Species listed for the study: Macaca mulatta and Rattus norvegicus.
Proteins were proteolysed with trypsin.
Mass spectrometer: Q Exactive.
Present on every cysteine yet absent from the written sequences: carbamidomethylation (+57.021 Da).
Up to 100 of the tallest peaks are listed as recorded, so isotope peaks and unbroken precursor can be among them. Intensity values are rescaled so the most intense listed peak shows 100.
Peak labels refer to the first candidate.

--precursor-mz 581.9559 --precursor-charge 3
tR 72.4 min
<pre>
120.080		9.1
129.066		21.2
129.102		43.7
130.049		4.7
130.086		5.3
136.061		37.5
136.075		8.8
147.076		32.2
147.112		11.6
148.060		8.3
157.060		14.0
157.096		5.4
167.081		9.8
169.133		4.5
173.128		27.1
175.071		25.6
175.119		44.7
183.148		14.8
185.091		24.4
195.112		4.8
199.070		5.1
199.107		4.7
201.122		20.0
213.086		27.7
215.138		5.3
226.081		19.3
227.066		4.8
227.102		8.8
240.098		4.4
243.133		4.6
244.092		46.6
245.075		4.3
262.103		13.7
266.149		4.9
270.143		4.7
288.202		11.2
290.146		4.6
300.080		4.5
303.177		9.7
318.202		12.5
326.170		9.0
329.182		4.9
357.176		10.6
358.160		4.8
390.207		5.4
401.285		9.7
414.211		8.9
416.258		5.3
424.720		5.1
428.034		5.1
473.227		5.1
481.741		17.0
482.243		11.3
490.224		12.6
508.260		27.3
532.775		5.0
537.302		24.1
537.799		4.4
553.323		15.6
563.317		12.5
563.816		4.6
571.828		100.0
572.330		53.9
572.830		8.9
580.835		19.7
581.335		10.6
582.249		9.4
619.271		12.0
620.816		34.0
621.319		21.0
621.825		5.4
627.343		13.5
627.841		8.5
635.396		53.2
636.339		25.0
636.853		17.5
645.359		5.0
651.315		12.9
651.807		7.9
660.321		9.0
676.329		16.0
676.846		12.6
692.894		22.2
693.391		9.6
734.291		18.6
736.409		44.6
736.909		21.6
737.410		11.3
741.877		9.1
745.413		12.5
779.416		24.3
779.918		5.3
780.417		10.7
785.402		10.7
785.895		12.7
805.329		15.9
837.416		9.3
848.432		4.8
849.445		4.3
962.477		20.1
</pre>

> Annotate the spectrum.
y10-H3PO4^2 571.828, y10-H3PO4^2 iso1 572.330, y5 635.396, b3-H2O 244.092, y1 175.119, y13-H3PO4^2 736.409, y10^2 620.816, a2 147.076, y8^2 508.260, internal-SL-CO 173.128, b2 175.071, y12-H3PO4^2 692.894, y13-H3PO4^2 iso1 736.909, y10^2 iso1 621.319, internal-SL 201.122, y11-H2O^2 676.329, b2-H2O 157.060, b3 262.103, y5^2 318.202, y13-H3PO4^2 iso2 737.410, y2 288.202, y13^2 785.402, b4-H2O 357.176, y3 401.285, y12-H3PO4^2 iso1 693.391, y12^2 741.877, y10-H3PO4^2 iso2 572.830, internal-EP 227.102, y10^2 iso2 621.825, internal-LE-CO 215.138, internal-EP-CO 199.107, internal-LE 243.133

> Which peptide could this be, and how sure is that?
  SSSLEPQRGS(+79.97)PHLLR, probability 0.99

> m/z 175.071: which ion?
The annotation at m/z 175.071 is b2, which stands for the first 2 residues (SS), charge 1+.